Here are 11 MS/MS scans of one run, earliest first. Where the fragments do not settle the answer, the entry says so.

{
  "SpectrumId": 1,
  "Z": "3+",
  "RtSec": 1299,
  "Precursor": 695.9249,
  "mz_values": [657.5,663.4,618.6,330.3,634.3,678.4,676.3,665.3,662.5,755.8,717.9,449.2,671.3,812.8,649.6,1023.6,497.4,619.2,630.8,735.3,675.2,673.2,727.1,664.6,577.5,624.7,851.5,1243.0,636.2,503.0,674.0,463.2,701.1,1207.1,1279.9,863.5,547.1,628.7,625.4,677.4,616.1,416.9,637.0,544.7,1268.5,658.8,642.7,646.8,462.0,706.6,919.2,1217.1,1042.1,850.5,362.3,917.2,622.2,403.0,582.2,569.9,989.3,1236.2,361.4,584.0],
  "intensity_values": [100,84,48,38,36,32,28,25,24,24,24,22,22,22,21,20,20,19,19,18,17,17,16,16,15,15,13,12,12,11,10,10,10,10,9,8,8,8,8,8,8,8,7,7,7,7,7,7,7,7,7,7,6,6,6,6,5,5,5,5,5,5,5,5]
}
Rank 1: AKTTQEGS(+79.97)S(+79.97)ADDTGDTEGR
Reliability: low, 55%
Other contenders: AKTT(+79.97)QEGS(+79.97)SADDTGDTEGR (very low, 10%); AKT(+79.97)TQEGS(+79.97)SADDTGDTEGR (very low, 10%); AKTT(+79.97)QEGSS(+79.97)ADDTGDTEGR (very low, 10%)
Too few site-determining ions to place the modification firmly.
Protein: Transcriptional regulator ATRX (Atrx, Q61687)
Observed mass: 2084.753 Da
Fragment matches under the best match: 330.3 = b6^2+ | 569.9 = b11-98^2+ | 577.5 = y5 | 618.6 = b11^2+ | 634.3 = y6 | 663.4 = p-98^3+ | 665.3 = y13-98^2+ | 676.3 = b12^2+ | 706.6 = b14-98^2+ | 717.9 = b13-18^2+ | 727.1 = b13^2+ | 735.3 = y7 | 755.8 = b14^2+ | 812.8 = b15^2+ | 850.5 = y8 | 863.5 = b16^2+

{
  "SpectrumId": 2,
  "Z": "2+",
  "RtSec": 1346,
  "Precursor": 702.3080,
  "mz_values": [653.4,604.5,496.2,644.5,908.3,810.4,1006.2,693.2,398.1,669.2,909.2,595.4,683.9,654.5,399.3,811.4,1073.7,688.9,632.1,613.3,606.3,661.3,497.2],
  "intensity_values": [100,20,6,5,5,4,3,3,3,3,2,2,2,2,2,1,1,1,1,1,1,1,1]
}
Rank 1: AKVVSQS(+79.97)QPGS(+79.97)R
Reliability: low, 55%
Other contenders: AKVVS(+79.97)QSQPGS(+79.97)R (very low, 30%)
Too few site-determining ions to place the modification firmly.
Protein: CLIP-associating protein 1 (Clasp1, A0A087WNW8)
Observed mass: 1402.601 Da
Fragment matches under the best match: 496.2 = y4 | 497.2 = y4 M+1 | 595.4 = b6-18 | 613.3 = b6 | 653.4 = p-98^2+ | 693.2 = y6-98 | 810.4 = b8-98 | 811.4 = b8-98 M+1 | 1006.2 = y8

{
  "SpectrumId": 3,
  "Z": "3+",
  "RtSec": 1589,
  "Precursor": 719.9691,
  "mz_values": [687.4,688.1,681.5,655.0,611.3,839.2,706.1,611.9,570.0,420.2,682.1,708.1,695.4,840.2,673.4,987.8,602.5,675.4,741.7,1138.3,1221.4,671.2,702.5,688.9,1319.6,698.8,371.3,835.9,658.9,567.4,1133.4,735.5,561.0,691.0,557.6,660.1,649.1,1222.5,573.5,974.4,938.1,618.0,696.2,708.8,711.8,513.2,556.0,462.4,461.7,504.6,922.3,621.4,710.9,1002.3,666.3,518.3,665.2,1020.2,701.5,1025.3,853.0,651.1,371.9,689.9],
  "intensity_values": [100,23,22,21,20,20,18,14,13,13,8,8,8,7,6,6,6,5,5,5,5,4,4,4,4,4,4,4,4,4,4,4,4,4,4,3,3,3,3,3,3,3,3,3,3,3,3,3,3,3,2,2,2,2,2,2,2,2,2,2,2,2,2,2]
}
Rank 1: SPPREGSQGELT(+79.97)PANS(+79.97)QSR
Reliability: moderate, 75%
Other contenders: SPPREGSQGELT(+79.97)PANSQS(+79.97)R (very low, 20%)
Too few site-determining ions to place the modification firmly.
Protein: COP9 signalosome complex subunit 1 (Gps1, Q99LD4)
Observed mass: 2156.885 Da
Fragment matches under the best match: 371.3 = y7-98^2+ | 461.7 = y8-98^2+ | 513.2 = b10^2+ | 518.3 = y9-98^2+ | 570.0 = b11^2+ | 611.3 = b12-98^2+ or y11-98^2+ | 671.2 = y5 | 675.4 = y12-98^2+ | 687.4 = p-98^3+ | 695.4 = b14-98^2+ | 835.9 = b16-98^2+ | 839.2 = y7 or b8 | 922.3 = y8-98 | 1002.3 = y8-18 | 1020.2 = y8 | 1025.3 = b10 | 1133.4 = y9

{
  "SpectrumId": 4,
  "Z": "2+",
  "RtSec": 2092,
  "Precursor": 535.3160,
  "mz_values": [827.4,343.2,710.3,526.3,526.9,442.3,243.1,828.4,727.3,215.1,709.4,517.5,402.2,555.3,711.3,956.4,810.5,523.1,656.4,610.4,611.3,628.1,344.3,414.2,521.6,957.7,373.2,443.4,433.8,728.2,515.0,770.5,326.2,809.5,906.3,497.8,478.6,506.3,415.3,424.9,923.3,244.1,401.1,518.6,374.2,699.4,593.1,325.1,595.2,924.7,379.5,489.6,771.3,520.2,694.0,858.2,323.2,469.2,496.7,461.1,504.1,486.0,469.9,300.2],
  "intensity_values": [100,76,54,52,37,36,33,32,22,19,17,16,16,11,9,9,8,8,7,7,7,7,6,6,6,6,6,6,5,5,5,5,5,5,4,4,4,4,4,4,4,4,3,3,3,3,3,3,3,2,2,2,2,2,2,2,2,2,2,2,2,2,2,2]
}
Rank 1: IEGNTIVPVK
Reliability: very high, 99%
Chemical formula: C48H84N12O15
Matched intensity: 72%
Backbone bonds with an ion: 7 of 9
Protein: V-set and immunoglobulin domain-containing protein 1 (Vsig1, Q9D2J4)
Observed mass: 1068.617 Da
Fragment matches: 215.1 = a2 | 243.1 = b2 | 300.2 = b3 | 325.1 = y3-18 | 326.2 = y3-17 | 343.2 = y3 | 442.3 = y4 | 443.4 = y4 M+1 | 526.3 = p-18^2+ | 555.3 = y5 | 610.4 = b6-18 | 656.4 = y6 | 699.4 = a7 | 709.4 = b7-18 | 710.3 = b7-17 | 711.3 = b7-17 M+1 | 727.3 = b7 | 728.2 = b7 M+1 | 770.5 = y7 | 809.5 = y8-18 | 810.5 = y8-17 | 827.4 = y8 | 828.4 = y8 M+1 | 956.4 = y9

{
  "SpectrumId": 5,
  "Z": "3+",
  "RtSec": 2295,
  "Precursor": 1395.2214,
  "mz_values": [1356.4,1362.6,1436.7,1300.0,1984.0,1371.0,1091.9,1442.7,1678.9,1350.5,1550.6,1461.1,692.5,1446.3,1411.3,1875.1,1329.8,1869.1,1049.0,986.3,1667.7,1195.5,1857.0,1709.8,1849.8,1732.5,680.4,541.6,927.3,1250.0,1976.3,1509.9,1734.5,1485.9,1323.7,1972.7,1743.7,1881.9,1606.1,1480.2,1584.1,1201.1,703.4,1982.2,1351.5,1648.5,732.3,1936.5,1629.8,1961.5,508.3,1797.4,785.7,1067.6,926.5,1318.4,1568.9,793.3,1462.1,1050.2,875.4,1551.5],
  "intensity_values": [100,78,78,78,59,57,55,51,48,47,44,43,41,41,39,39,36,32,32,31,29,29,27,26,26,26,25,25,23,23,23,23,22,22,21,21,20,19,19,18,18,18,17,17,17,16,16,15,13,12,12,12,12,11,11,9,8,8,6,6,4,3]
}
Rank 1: FTGYQTIQQQSSSETEGEGGNTADAS(+79.97)S(+79.97)EEEGDRVEDGK
Reliability: moderate, 65%
Other contenders: FTGYQTIQQQSSSETEGEGGNT(+79.97)ADASS(+79.97)EEEGDRVEDGK (very low, 5%); FTGYQTIQQQSSSETEGEGGNT(+79.97)ADAS(+79.97)SEEEGDRVEDGK (very low, 5%)
Too few site-determining ions to place the modification firmly.
Observed mass: 4182.642 Da
Fragment matches under the best match: 680.4 = b6-18 | 703.4 = y6 | 875.4 = y8 | 927.3 = y16^2+ | 1067.6 = b9 | 1091.9 = y20^2+ | 1195.5 = b10 | 1300.0 = y24^2+ | 1362.6 = p-98^3+ | 1446.3 = y28-98^2+ | 1606.1 = b30-98^2+ | 1667.7 = y14 | 1743.7 = y32^2+ | 1869.1 = b34^2+ | 1936.5 = y17-18 | 1982.2 = b36-18^2+ or b36-17^2+ | 1984.0 = b18-18

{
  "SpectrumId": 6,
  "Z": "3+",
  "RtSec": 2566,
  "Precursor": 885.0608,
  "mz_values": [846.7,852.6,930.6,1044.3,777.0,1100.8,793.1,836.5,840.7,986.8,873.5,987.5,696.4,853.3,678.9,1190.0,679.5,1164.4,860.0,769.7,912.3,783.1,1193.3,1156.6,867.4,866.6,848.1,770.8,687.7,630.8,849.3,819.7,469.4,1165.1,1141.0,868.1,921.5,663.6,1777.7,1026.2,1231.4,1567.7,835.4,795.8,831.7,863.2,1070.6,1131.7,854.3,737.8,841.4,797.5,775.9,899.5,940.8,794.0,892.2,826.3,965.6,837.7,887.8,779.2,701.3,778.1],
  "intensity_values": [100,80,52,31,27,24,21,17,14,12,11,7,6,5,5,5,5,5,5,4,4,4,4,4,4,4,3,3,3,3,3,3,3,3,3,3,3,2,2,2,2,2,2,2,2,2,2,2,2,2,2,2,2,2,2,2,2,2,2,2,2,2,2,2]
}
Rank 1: S(+79.97)TGQLNLSTSPINSSGHLGC(+57.02)NGDTR
Reliability: low, 60%
Other contenders: ST(+79.97)GQLNLSTSPINSSGHLGC(+57.02)NGDTR (very low, 35%)
Too few site-determining ions to place the modification firmly.
Protein: FRY like transcription coactivator (Fryl, F8VQ05)
Observed mass: 2652.161 Da
Fragment matches under the best match: 469.4 = b5-98 | 630.8 = y12^2+ | 678.9 = y13-18^2+ | 687.7 = y13^2+ | 696.4 = b7-98 | 777.0 = y22^3+ | 793.1 = y15^2+ | 795.8 = y23^3+ | 836.5 = y16^2+ | 852.6 = p-98^3+ | 921.5 = y18-18^2+ | 930.6 = y18^2+ | 986.8 = y19^2+ | 1044.3 = y20^2+ | 1100.8 = y21^2+ | 1164.4 = y22^2+ | 1193.3 = y23^2+ | 1567.7 = b15

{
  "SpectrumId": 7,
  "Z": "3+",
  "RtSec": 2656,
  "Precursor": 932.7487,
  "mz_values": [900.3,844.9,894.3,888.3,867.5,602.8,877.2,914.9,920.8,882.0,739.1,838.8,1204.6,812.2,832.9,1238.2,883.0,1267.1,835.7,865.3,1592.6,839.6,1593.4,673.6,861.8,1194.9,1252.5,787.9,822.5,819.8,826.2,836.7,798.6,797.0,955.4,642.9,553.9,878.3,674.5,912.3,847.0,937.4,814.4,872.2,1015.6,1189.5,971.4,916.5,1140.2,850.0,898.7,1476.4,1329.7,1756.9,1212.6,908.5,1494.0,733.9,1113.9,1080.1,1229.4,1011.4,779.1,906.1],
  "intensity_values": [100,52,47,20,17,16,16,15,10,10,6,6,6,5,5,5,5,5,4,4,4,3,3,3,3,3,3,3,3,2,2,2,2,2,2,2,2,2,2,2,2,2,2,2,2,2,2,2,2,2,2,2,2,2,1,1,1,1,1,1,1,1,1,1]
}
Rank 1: S(+79.97)PGSGSQSSGWHEVEPGLPS(+79.97)PSTLKK
Reliability: moderate, 65%
Other contenders: SPGS(+79.97)GSQSSGWHEVEPGLPS(+79.97)PSTLKK (very low, 5%); S(+79.97)PGSGSQSSGWHEVEPGLPSPS(+79.97)TLKK (very low, 5%)
Too few site-determining ions to place the modification firmly.
Observed mass: 2795.224 Da
Fragment matches under the best match: 602.8 = y11^2+ | 787.9 = b15-18^2+ | 822.5 = y7-18 | 877.2 = y25^3+ | 894.3 = b10-18 or y16-98^2+ | 900.3 = p-98^3+ | 1194.9 = y22^2+ | 1204.6 = y11 | 1238.2 = y23^2+ | 1252.5 = b24-18^2+ | 1592.6 = b15

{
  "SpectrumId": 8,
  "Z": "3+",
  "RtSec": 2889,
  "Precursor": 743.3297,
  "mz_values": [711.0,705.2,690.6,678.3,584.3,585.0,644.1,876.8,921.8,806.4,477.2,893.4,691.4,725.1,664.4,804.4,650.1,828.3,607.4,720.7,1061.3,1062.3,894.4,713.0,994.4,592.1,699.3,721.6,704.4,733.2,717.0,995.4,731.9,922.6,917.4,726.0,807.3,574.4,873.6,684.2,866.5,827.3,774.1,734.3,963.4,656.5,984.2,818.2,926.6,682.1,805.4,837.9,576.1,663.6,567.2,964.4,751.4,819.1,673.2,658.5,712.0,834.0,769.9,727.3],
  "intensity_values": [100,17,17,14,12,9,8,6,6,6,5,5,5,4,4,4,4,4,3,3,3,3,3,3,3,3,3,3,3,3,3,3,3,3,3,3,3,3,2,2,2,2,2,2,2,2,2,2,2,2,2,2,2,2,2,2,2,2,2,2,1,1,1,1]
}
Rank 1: S(+79.97)NSQGKS(+79.97)PDLHLLVDVAC(+57.02)K
Reliability: low, 60%
Other contenders: SNS(+79.97)QGKS(+79.97)PDLHLLVDVAC(+57.02)K (very low, 35%)
Too few site-determining ions to place the modification firmly.
Protein: Heat shock factor protein 5 (Hsf5, Q5ND04)
Observed mass: 2226.967 Da
Fragment matches under the best match: 477.2 = y4 | 584.3 = b6-98 or y10^2+ | 592.1 = y5 | 607.4 = b11-98^2+ | 644.1 = y17-18^3+ or y17-17^3+ | 690.6 = y12^2+ | 711.0 = p-98^3+ | 804.4 = y7 | 805.4 = y7 M+1 | 827.3 = b15-98^2+ | 866.5 = y15^2+ | 963.4 = b9-98 | 1061.3 = b9

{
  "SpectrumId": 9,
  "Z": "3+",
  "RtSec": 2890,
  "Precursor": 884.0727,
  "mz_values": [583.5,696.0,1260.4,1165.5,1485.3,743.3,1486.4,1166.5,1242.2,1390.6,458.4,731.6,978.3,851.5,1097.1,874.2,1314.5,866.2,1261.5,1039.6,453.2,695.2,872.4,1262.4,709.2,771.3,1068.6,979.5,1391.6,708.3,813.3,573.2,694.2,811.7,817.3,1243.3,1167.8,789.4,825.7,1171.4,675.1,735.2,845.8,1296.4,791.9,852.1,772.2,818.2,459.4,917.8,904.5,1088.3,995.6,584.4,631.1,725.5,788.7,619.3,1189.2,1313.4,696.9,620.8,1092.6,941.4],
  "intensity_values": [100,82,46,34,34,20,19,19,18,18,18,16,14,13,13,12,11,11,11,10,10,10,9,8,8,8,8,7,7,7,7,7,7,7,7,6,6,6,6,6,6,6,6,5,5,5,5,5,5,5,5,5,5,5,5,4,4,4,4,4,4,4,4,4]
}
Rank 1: RGC(+57.02)SFES(+79.97)PSTAPQPPGPLMDPLTK
Reliability: moderate, 65%
Other contenders: RGC(+57.02)S(+79.97)FESPSTAPQPPGPLMDPLTK (very low, 20%)
Too few site-determining ions to place the modification firmly.
Protein: GTPase activating RANGAP domain-like 3 (Garnl3, A2AUQ6)
Observed mass: 2649.196 Da
Fragment matches under the best match: 458.4 = y4 | 459.4 = y4 M+1 | 573.2 = y5 | 583.5 = y11^2+ | 694.2 = b13-98^2+ | 696.0 = y13^2+ | 731.6 = y14^2+ | 743.3 = b13^2+ | 817.3 = y7 | 851.5 = p-98^3+ | 874.2 = y17^2+ | 1039.6 = b19^2+ | 1068.6 = y10 | 1088.3 = b9 | 1097.1 = b20^2+ | 1165.5 = y11 | 1166.5 = y11 M+1 | 1171.4 = b10-18 | 1189.2 = b10 | 1242.2 = b11-18 | 1260.4 = b11 | 1261.5 = b11 M+1 | 1390.6 = y13 | 1391.6 = y13 M+1 | 1485.3 = b13 | 1486.4 = b13 M+1

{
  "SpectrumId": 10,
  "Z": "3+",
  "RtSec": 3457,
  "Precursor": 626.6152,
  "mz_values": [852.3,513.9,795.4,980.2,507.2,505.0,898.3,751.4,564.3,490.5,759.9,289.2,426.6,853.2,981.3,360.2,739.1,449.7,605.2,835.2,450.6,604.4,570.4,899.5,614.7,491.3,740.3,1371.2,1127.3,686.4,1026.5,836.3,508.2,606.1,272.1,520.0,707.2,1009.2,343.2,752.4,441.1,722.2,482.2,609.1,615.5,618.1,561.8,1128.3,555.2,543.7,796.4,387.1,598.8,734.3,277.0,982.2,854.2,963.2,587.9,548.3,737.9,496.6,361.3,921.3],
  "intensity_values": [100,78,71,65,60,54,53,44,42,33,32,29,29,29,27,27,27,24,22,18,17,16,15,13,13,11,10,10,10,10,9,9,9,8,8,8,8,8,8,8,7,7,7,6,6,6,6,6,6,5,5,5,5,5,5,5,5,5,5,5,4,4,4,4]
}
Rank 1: YGMNC(+57.02)LIQFEDFANR
Reliability: very high, 99%
Chemical formula: C82H120N22O25S2
Matched intensity: 75%
Backbone bonds with an ion: 8 of 14
Protein: NADP-dependent malic enzyme (Me1, P06801)
Observed mass: 1876.824 Da
Fragment matches: 272.1 = y2-17 | 289.2 = y2 | 343.2 = y3-17 | 360.2 = y3 | 361.3 = y3 M+1 | 426.6 = b7^2+ | 449.7 = y7^2+ | 490.5 = b8^2+ | 507.2 = y4 | 508.2 = y4 M+1 | 513.9 = y8^2+ | 555.2 = b9-18^2+ | 564.3 = b9^2+ | 570.4 = y9^2+ | 605.2 = y5-17 | 606.1 = y5-17 M+1 | 609.1 = b5-17 | 686.4 = b11^2+ | 707.2 = y11^2+ | 722.2 = b6-17 | 734.3 = y6-17 | 739.1 = b6 | 740.3 = b6 M+1 | 751.4 = y6 | 752.4 = y6 M+1 | 759.9 = b12^2+ | 795.4 = b13^2+ | 852.3 = b7 or b14^2+ | 898.3 = y7 | 980.2 = b8 | 981.3 = b8 M+1 | 1026.5 = y8 | 1127.3 = b9 | 1128.3 = b9 M+1

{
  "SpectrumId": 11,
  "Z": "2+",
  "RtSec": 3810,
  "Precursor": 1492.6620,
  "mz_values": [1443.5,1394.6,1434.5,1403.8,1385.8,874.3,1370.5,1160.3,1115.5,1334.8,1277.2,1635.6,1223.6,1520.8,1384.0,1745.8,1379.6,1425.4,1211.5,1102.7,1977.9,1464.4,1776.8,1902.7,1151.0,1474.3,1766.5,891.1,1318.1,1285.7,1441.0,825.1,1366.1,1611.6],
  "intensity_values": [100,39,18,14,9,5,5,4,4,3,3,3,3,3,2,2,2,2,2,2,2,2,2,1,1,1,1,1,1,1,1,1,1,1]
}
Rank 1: S(+79.97)LMSS(+79.97)PEDLTKDFEELKAEEIDVAK
Reliability: low, 50%
Other contenders: SLMS(+79.97)S(+79.97)PEDLTKDFEELKAEEIDVAK (very low, 20%); S(+79.97)LMS(+79.97)SPEDLTKDFEELKAEEIDVAK (very low, 10%)
Too few site-determining ions to place the modification firmly.
Observed mass: 2983.309 Da
Fragment matches under the best match: 874.3 = y8 | 1115.5 = y10 | 1160.3 = y20^2+ | 1370.5 = b24-98^2+ | 1384.0 = b23^2+ | 1443.5 = p-98^2+ | 1464.4 = b12 | 1520.8 = y13 | 1635.6 = y14 | 1745.8 = y15-18

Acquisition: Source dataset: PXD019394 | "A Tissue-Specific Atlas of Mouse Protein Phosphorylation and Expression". The material is from Mus musculus. Proteolysis was carried out with trypsin. Mass spectrometer LTQ Orbitrap, fragmentation CID. Fragment tolerance: 0.5 m/z.